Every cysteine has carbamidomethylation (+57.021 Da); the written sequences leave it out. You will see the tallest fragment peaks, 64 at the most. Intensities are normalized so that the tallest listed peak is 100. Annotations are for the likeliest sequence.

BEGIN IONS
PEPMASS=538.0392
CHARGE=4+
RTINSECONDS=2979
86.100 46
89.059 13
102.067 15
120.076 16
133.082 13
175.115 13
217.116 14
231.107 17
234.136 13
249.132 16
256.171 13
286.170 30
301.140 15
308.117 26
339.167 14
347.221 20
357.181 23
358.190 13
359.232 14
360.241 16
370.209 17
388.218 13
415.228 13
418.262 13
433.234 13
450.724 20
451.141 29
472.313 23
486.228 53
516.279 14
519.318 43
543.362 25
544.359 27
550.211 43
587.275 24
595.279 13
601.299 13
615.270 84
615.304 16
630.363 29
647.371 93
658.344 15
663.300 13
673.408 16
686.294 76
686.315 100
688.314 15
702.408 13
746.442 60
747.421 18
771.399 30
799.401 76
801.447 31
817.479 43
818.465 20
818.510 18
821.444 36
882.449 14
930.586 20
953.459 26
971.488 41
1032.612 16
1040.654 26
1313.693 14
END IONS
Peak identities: 217.116 [y2-NH3+]; 357.181 [b3+]; 418.262 [y4+]; 486.228 [b4+]; 519.318 [y5+]; 587.275 [a5+]; 615.270 [b5+]; 686.315 [b6+]; 747.421 [y7+]; 801.447 [y8-NH3+]; 818.465 [y8+]; 1032.612 [y10+]
Peptide call: REAEEAVNAFTLAVETALSK (prob. 90%)
Elemental formula: C93H153N25O33
Monoisotopic mass: 2148.1063 Da
Matched intensity: 26%
Backbone bonds with an ion: 9 of 19
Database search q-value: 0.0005
From protein: DNA-binding protein HU (HGK51_04090, A0ABD7CCD5)
Residues: 20-39
Taxon: Helicobacter pylori
Precursor neutral mass: 2148.128 Da

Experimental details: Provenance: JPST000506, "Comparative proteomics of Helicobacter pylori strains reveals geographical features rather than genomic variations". Protein digestion was performed with trypsin.